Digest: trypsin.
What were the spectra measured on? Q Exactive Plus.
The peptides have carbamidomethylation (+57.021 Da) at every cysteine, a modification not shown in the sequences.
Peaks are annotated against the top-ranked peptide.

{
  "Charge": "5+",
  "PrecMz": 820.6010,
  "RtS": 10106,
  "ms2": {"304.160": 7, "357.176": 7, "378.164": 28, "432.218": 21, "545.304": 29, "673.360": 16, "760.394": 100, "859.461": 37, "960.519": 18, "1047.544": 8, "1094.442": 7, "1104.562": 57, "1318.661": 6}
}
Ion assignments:
| m/z | ion |
|---|---|
| 304.160 | y2 +ER |
| 432.218 | y3 +Q |
| 545.304 | y4 +L |
| 673.360 | y5 +Q |
| 760.394 | y6 +S |
| 859.461 | y7 +V |
| 960.519 | y8 +T |
| 1047.544 | y9 +S |
| 1104.562 | y10 +G |
| 378.164 | b3 +DYV |
| 357.176 | LEN internal |
Leading candidate: DYVSQFESSSLGQQLNLNLLENWDTLGSTVSQLQER (0.90)
Elemental formula: C177H276N48O64
Theoretical neutral mass: 4097.9818 Da
Mass error: -3.2 ppm
Share of listed intensity explained: 96%
Cleavages seen: 10 of 35
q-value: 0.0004
Precursor neutral mass: 4097.969 Da
Residues the ladder does not order: D1-V3, S4-L26, E35-R36